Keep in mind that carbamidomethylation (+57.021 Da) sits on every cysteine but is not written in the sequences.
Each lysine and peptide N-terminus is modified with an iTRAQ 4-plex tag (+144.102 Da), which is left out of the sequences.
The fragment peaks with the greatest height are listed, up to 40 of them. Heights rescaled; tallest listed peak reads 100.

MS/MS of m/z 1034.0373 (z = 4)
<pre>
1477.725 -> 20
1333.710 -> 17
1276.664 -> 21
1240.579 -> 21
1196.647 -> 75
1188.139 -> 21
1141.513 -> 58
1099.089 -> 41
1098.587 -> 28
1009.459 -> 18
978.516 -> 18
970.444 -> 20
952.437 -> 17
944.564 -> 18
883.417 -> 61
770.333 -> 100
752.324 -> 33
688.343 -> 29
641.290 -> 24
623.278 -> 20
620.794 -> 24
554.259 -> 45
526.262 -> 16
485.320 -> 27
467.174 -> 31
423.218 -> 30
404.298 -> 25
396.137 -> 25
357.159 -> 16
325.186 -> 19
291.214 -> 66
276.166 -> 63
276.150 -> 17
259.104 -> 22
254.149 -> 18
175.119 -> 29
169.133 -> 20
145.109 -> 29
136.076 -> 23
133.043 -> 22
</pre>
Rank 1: MFMSELSGNVIDICPVGALTSKPYAFTARPWETR 90%
Mods: only the fixed ones; Molecular formula: C180[13C]6H290N46[15N]2O52S3; Monoisotopic mass: 4132.0828 Da; Mass error: +9.0 ppm; Matched intensity: 78%; Protein: NADH-ubiquinone oxidoreductase 75 kDa subunit, mitochondrial (Ndufs1, Q91VD9); Observed mass: 4132.120 Da
Assigned peaks:
<pre>
1477.725 -> 20 [y12-NH3]
1333.710 -> 17 [?]
1276.664 -> 21 [y21²⁺]
1240.579 -> 21 [b10]
1196.647 -> 75 [y20²⁺]
1188.139 -> 21 [y20-NH3²⁺]
1141.513 -> 58 [b9]
1099.089 -> 41 [y18²⁺ iso1]
1098.587 -> 28 [y18²⁺]
1009.459 -> 18 [b8-H2O]
978.516 -> 18 [?]
970.444 -> 20 [b7]
952.437 -> 17 [b7-H2O]
944.564 -> 18 [?]
883.417 -> 61 [b6]
770.333 -> 100 [b5]
752.324 -> 33 [b5-H2O]
688.343 -> 29 [y5]
641.290 -> 24 [b4]
623.278 -> 20 [b4-H2O]
620.794 -> 24 [?]
554.259 -> 45 [b3]
526.262 -> 16 [a3]
485.320 -> 27 [?]
467.174 -> 31 [?]
423.218 -> 30 [b2]
404.298 -> 25 [?]
396.137 -> 25 [?]
357.159 -> 16 [internal-CPV]
325.186 -> 19 [internal-PVGA]
291.214 -> 66 [?]
276.166 -> 63 [y2]
276.150 -> 17 [b1]
259.104 -> 22 [internal-SGN]
254.149 -> 18 [internal-PVG]
175.119 -> 29 [y1]
169.133 -> 20 [?]
145.109 -> 29 [tag ion]
136.076 -> 23 [imm Y]
133.043 -> 22 [imm C(cam)]
</pre>

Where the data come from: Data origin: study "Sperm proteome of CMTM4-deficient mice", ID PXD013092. The sample was taken from Mus musculus. Experimental condition: material: sperm; itraq mix: Cmtm4 knockout and wild type. The peptides come from proteins digested with trypsin. Data were collected on Q Exactive.